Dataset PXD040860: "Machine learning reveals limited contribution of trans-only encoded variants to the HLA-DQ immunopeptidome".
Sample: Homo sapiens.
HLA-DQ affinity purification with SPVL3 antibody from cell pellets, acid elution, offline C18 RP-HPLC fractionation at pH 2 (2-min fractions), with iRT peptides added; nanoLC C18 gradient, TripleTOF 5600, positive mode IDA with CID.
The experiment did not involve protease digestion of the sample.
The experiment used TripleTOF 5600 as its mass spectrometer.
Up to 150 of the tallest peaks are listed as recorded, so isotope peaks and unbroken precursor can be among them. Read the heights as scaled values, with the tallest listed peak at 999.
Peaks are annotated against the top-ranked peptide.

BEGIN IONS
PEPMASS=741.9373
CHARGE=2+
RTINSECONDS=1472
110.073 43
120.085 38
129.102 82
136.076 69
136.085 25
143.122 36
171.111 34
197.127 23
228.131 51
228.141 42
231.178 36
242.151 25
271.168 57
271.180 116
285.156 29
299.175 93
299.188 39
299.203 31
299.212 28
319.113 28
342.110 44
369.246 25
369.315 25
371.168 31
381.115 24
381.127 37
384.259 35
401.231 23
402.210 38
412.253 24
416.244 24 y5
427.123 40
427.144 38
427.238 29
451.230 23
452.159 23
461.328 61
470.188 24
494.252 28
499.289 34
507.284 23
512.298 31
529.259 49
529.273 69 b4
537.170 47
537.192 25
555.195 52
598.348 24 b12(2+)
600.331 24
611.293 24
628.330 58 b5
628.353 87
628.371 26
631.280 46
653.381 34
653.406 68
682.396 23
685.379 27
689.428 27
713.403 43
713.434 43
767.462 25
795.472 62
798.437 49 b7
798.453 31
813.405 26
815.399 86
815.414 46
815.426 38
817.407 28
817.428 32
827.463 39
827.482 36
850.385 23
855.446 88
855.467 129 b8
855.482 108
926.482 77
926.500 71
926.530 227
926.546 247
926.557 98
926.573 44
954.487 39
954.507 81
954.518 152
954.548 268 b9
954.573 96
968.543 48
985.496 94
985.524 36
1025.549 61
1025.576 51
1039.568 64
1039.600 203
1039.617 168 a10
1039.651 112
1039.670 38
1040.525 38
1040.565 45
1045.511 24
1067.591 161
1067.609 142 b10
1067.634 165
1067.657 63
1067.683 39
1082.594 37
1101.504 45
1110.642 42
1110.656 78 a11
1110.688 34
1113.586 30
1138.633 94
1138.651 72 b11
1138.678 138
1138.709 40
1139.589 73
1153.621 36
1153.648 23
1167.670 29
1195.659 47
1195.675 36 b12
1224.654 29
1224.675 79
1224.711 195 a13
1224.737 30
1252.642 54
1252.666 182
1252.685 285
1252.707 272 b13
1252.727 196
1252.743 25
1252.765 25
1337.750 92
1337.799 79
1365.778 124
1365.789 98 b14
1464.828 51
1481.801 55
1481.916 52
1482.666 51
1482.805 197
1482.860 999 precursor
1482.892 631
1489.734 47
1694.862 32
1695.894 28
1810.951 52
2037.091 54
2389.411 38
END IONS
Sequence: DRKEVLGGVIAGGLV
Certainty: probable
PTMs: none | Formula: C65H115N19O20 | Precursor error: +2.3 ppm | Share of listed intensity explained: 24% | Cleavages seen: 10 of 14 | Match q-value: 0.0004 | Source protein: Syndecan-1 (SDC1, P18827) | Residues: 248-262 | Organism: Homo sapiens | Precursor neutral mass: 1481.860 Da | Order not fixed by the main ion series: D1-E4, L6-G7